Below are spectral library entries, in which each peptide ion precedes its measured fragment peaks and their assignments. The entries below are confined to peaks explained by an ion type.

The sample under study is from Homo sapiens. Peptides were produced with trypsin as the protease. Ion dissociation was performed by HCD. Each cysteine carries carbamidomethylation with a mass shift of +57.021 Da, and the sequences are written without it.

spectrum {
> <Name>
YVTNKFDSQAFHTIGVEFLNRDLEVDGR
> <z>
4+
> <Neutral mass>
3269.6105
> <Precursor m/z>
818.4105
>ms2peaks
120.080;0.58 F immonium
136.075;0.79 Y immonium
175.119;0.20 y1
201.123;0.11 internal-VT
216.098;0.12 internal-TN
229.117;0.09 internal-VE
232.140;0.91 y2
235.143;0.73 a2
263.138;0.35 b2
286.139;0.10 internal-GVE
657.339;0.13 y17+++
667.343;0.16 y11++
688.360;0.14 y6
801.737;0.14 y21+++
809.906;0.57 y14++
814.155;0.15 p-NH3++++
814.403;0.11 p-NH3++++ iso1
840.081;0.14 y22+++
866.453;0.48 y15++
889.102;0.41 y23+++
907.974;0.10 y16-H2O++
916.976;1.00 y16++
931.801;0.24 y24+++
976.500;0.12 y17-H2O++
985.507;0.48 y17++
1003.496;0.17 y26+++
1059.041;0.22 y18++
1094.555;0.20 y19++
1202.101;0.13 y21++
1259.615;0.15 y22++
1333.152;0.15 y23++
}
Confidence: near certain, 99%

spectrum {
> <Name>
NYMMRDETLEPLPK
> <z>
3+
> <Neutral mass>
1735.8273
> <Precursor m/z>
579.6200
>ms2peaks
129.103;0.27 y1-H2O
130.088;0.04 y1-NH3
136.077;0.40 Y immonium
147.114;0.18 y1
187.146;0.02 internal-TL-CO
215.141;0.03 internal-TL
226.157;0.18 y2-H2O
227.656;0.03 y4++
244.168;1.00 y2
250.121;0.72 a2
261.090;0.03 b2-NH3
278.116;0.14 b2
454.307;0.37 y4
565.339;0.11 y5-H2O
583.350;0.08 y5
599.336;0.03 y10++
664.854;0.31 y11++
696.439;0.08 y6
730.373;0.69 y12++
797.480;0.07 y7
811.907;0.14 y13++
}
Confidence: near certain, 99%

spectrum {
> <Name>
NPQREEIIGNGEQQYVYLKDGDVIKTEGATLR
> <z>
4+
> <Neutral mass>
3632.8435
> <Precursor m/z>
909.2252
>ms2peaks
136.077;0.07 Y immonium
175.120;0.04 y1
231.099;1.00 internal-TE
377.679;0.04 b6++
434.221;0.04 b7++
438.254;0.08 y8++
517.313;0.13 y5
544.330;0.05 y10++
630.357;0.06 y12++
646.356;0.09 y6
733.364;0.04 b13++
747.404;0.29 y7
751.917;0.08 y14++
754.353;0.14 b6
797.384;0.04 b14++
808.460;0.09 y15++
850.415;0.04 b7-NH3
867.439;0.23 b7
875.500;0.15 y8
878.921;0.04 b15++
889.992;0.20 y16++
904.975;0.13 p-NH3++++
905.225;0.20 p-NH3++++ iso1
905.475;0.17 p-NH3++++ iso2
939.527;0.18 y17++
952.527;0.04 a8
963.497;0.04 b8-NH3
980.524;0.23 b8
988.592;0.05 y9
1021.063;0.18 y18++
1037.546;0.07 b9
1076.579;0.05 y19-NH3++
1085.092;0.08 y19++
1087.662;0.04 y10
1140.613;0.06 y20-NH3++
1149.120;0.05 y20++
1151.593;0.06 b10
1259.707;0.06 y12
1274.118;0.03 b22++
1327.696;0.05 y24++
1337.660;0.07 b12
1338.658;0.08 b12 iso1
1374.739;0.05 y13
}
Confidence: near certain, 99%

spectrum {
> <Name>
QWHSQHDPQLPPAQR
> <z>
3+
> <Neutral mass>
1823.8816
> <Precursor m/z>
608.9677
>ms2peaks
110.072;0.06 H immonium
175.119;0.04 y1
198.125;0.03 internal-PQ-CO
226.119;0.16 internal-PQ
253.093;0.03 internal-HD
284.664;0.20 y5++
287.151;0.02 a2
339.203;0.06 internal-PQL
341.145;0.02 internal-DPQ
435.181;0.02 b3-NH3
445.248;0.02 y8-NH3++
451.187;0.09 b7-H2O++
451.685;0.12 b7-NH3++
453.762;0.10 y8++
468.184;0.05 internal-SQHD
471.268;0.20 y4
508.720;0.05 b8++
551.300;0.04 y5-NH3
563.744;0.07 b9-H2O++
564.238;0.14 b9-NH3++
568.321;1.00 y5
602.960;0.04 p-H2O+++
620.780;0.02 b10-NH3++
629.286;0.02 b10++
681.406;0.18 y6
687.348;0.02 y12++
755.878;0.03 y13++
792.439;0.02 y7-NH3
809.469;0.03 y7
901.366;0.05 b7-H2O
902.357;0.09 b7-NH3
906.516;0.21 y8
1127.476;0.02 b9-NH3
}
Confidence: near certain, 99%

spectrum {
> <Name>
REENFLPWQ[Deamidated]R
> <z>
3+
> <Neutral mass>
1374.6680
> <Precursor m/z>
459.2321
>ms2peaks
120.082;0.32 F immonium
159.093;0.01 W immonium
175.120;0.13 y1
256.146;0.04 internal-PW-CO
269.127;0.01 b2-NH3
284.141;0.07 internal-PW
286.152;0.01 b2
294.152;0.12 y4++
304.164;0.03 y2
415.192;0.05 b3
473.221;0.01 y3-NH3
490.244;0.11 y3
501.244;0.03 a4
512.213;0.03 b4-NH3
529.239;0.48 b4
570.269;0.07 y4-NH3
587.296;1.00 y4
648.313;0.45 a5
676.307;0.65 b5
700.383;0.02 y5
761.400;0.07 a6
789.387;0.05 b6
}
Confidence: near certain, 99%